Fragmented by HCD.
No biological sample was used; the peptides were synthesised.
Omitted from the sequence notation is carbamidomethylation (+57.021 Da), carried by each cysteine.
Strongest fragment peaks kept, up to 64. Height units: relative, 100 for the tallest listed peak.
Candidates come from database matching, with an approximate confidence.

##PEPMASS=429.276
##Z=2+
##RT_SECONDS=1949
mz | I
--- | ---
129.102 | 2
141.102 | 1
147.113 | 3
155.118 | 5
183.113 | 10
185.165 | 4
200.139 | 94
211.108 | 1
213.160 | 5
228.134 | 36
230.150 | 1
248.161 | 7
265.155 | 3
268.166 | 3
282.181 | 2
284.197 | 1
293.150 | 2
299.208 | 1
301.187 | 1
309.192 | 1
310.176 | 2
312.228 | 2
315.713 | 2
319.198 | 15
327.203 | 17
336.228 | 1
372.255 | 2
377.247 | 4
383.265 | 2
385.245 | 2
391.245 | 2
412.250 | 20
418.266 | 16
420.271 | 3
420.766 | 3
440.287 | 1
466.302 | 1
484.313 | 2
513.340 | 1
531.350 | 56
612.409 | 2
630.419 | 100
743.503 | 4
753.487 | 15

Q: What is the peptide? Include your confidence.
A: NLVLVATK (almost certain, 99%)

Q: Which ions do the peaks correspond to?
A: 147.11 y1; 248.16 y2; 319.20 y3; 418.27 y4; 531.35 y5; 630.42 y6; 315.71 y6(2+); 743.50 y7; 372.26 y7(2+); 228.13 b2; 327.20 b3; 440.29 b4; 129.10 y1-H2O; 230.15 y2-H2O; 301.19 y3-H2O; 513.34 y5-H2O; 612.41 y6-H2O; 211.11 b2-NH3; 309.19 b3-H2O; 310.18 b3-NH3; 200.14 a2; 299.21 a3; 420.27 precursor-H2O(2+); 420.77 precursor-NH3(2+); 185.17 LV-CO internal; 213.16 LV internal; 284.20 LVA internal; 312.23 VLV internal; 383.27 VLVA internal; 385.25 LVAT internal

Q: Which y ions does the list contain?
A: y1, y2, y3, y4, y5, y6 and y7.

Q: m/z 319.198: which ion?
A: The peak at m/z 319.198 is assigned to y3, which represents the last 3 residues (ATK), charge 1+.

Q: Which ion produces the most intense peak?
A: Assignment for m/z 630.419: y6, i.e. the last 6 residues (VLVATK), charge 1+.

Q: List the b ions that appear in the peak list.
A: b2, b3 and b4.